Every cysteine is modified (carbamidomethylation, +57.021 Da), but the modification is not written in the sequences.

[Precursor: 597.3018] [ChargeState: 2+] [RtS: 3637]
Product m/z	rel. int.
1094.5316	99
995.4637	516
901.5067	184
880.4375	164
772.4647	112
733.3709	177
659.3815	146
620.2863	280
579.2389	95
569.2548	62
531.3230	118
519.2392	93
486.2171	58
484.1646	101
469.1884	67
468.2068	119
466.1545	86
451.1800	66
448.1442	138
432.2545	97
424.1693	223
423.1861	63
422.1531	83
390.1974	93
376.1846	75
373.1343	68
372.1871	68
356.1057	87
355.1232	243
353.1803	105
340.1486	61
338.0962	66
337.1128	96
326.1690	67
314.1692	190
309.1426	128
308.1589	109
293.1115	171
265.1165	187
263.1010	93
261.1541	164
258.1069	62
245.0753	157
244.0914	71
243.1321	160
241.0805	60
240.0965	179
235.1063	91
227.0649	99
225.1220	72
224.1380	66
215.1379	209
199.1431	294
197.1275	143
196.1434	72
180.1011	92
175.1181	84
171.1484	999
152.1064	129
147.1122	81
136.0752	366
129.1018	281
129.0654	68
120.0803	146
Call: VVDFLTEENK
P(correct): 99%
Modifications: none
Precursor mass error: -7.1 ppm
Bond coverage: 9 of 9
Organism: Mus musculus
Precursor neutral mass: 1192.589 Da
Marked peaks:
147.1122,y1
261.1541,y2
390.1974,y3
519.2392,y4
620.2863,y5
733.3709,y6
880.4375,y7
995.4637,y8
1094.5316,y9
199.1431,b2
314.1692,b3
129.1018,y1-H2O
372.1871,y3-H2O
171.1484,a2
355.1232,internal EEN-H2O
373.1343,internal EEN
376.1846,internal DFL
120.0803,immonium F

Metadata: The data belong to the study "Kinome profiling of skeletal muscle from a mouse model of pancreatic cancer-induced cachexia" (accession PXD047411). Species of origin: Mus musculus. The sample: strain: C57BL/6J; material: quadriceps muscle; extract: multiplexed kinase inhibitor bead enrichment. The protease used was trypsin. Instrument = Q Exactive HF; fragmentation = HCD.